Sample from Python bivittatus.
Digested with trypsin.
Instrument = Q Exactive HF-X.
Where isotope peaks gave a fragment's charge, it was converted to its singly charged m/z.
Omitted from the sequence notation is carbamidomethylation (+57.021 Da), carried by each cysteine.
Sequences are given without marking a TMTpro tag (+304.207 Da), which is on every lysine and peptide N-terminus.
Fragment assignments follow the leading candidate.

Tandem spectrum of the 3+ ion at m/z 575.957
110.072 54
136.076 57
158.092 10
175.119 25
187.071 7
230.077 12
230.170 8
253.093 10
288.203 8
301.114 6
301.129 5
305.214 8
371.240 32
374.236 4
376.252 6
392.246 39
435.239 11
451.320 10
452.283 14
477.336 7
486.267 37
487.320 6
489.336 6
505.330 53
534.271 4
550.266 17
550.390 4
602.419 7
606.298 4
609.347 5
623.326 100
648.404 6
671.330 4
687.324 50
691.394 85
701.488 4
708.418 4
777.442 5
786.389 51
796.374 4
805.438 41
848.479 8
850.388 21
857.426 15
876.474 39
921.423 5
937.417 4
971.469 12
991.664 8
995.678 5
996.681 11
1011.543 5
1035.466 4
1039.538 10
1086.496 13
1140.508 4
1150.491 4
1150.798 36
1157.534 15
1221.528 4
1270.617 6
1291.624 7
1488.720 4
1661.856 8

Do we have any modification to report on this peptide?
Yes. On the peptide: oxidation on M10.

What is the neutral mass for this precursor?
The m/z less the proton mass (1.00728), all multiplied by 3, is 1724.849 Da.

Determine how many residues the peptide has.
Residues: 12.

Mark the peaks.
y1 at 175.119, y2 at 288.203, y3 at 435.239, y4 at 550.266, y5 at 687.324, y6 at 850.388, y7 at 921.423, y8 at 1035.466, y9 at 1150.491, y10 at 1221.528, b1 at 392.246, b2 at 505.330, b4 at 691.394, b5 at 805.438, b6 at 876.474, b7 at 1039.538, b9 at 1291.624, y1-17 at 158.092, y3-64 at 371.240, y4-64 at 486.267, y5-64 at 623.326, y6-64 at 786.389, y7-64 at 857.426, y8-64 at 971.469, y9-64 at 1086.496, y10-64 at 1157.534, y11-64 at 1270.617, b2-18 at 487.320, a2 at 477.336, a5 at 777.442, a6 at 848.479, a7 at 1011.543, int. AD at 187.071, int. DN at 230.077, int. HD at 253.093, int. ADN at 301.114, int. YH at 301.129, imm H at 110.072, imm Y at 136.076, cleaved tag at 305.214

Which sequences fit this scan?
SIADNAYHDM[Oxidation]LR
How sure: 99%
Other candidates: n/a